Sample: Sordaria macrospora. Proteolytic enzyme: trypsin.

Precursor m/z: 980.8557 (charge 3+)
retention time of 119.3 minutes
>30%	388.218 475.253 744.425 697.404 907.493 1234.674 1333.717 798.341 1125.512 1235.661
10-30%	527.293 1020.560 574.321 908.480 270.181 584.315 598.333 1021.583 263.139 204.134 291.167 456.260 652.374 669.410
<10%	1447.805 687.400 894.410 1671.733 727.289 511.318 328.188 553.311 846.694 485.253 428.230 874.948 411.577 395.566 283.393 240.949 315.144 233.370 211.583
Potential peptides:
1. AVVWAGLPSQENGNALVDVLYGLVSPSGK: 99%
Calculated monoisotopic mass: 2939.5393 Da; Precursor error: +2.0 ppm; Share of listed intensity explained: 71%; Backbone bonds with an ion: 16 of 28; Protein match: Beta-glucosidase cel3A (SMACR_05638, A0A8S8ZIP8); Protein positions: 521-549; Protein's organism: Sordaria macrospora
Peak identities:
388.218 y4
475.253 y5
744.425 y8
697.404 b7
907.493 y9
1234.674 y12
1333.717 y13
527.293 b5
1020.560 y10
574.321 y6
270.181 b3
584.315 b6
204.134 y2
291.167 y3
456.260 b4
669.410 a7
687.400 y7
328.188 internal LVD
428.230 internal WAGL
315.144 internal WAG